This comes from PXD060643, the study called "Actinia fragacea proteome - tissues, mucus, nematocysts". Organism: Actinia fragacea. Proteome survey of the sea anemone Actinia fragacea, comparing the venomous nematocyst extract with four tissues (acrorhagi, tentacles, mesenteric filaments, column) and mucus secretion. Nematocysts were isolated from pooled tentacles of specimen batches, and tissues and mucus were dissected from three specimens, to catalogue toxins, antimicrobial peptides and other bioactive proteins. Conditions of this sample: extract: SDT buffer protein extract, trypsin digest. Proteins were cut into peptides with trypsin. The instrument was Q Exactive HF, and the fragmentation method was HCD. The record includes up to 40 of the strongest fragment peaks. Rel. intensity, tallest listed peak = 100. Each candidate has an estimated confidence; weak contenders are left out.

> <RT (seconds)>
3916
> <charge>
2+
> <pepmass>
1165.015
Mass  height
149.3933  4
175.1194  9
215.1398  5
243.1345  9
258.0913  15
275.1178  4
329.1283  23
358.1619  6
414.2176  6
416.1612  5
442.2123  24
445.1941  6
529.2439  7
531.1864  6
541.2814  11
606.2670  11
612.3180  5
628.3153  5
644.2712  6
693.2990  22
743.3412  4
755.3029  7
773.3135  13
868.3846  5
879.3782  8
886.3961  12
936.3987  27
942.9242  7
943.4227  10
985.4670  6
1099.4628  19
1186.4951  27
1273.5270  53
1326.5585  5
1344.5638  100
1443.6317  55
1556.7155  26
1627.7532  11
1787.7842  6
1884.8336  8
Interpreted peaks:
* 1344.5638 = y12
* 1443.6317 = y13
* 1273.5270 = y11
* 936.3987 = y8
* 1186.4951 = y10
* 1556.7155 = y14
* 442.2123 = internal-PC[Carbamidomethyl]AL
* 329.1283 = internal-PC[Carbamidomethyl]A
* 693.2990 = y6
* 1099.4628 = y9
* 258.0913 = internal-PC[Carbamidomethyl]
* 773.3135 = b7
* 886.3961 = b8
* 1627.7532 = y15
* 541.2814 = internal-PC[Carbamidomethyl]ALV
* 606.2670 = y5
* 943.4227 = y17++ isotope
* 243.1345 = b2
* 175.1194 = y1
* 1884.8336 = y17
* 879.3782 = y7
* 942.9242 = y17++
* 755.3029 = b7-H2O
* 445.1941 = b4
* 985.4670 = b9
* 358.1619 = b3
* 1787.7842 = y16
* 215.1398 = a2
* 612.3180 = internal-PC[Carbamidomethyl]ALVA
* 416.1612 = internal-SPC[Carbamidomethyl]A
* 1326.5585 = y12-H2O
* 868.3846 = b8-H2O
Ranking:
- LEDSPC[Carbamidomethyl]ALVASSYGWSGNMER, very high, 99%
PTMs: carbamidomethylation on C6 | Formula: C98H149N27O35S2 | Calculated monoisotopic mass: 2328.0151 Da | Matched intensity: 93% | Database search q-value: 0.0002 | Source protein: Endoplasmin-like (LOC116304863, A0A6P8IX34) | Measured neutral mass: 2328.015 Da